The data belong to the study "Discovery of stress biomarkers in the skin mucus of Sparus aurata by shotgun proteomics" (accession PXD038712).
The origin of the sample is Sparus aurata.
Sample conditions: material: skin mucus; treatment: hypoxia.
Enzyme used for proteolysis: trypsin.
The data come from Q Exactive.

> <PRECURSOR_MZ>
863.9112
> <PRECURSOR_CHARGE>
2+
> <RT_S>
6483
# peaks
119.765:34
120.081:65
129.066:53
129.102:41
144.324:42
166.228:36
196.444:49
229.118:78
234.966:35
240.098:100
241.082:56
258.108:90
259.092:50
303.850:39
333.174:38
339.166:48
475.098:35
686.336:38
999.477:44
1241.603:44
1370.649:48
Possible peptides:
1. EQVEEINELFYDAK (0.90)
PTMs: none | Molecular formula: C77H115N17O28 | Backbone bonds with an ion: 5 of 13 | Order not fixed by the main ion series: E1-Q2, E5-I6, N7-Y11, D12-K14
What each peak is:
333.17  y3
999.48  y8
1241.60  y10
1370.65  y11
258.11  b2
129.10  y1-18
240.10  b2-18
241.08  b2-17
339.17  b3-18
229.12  internal-VE
259.09  internal-EE
120.08  Imm-F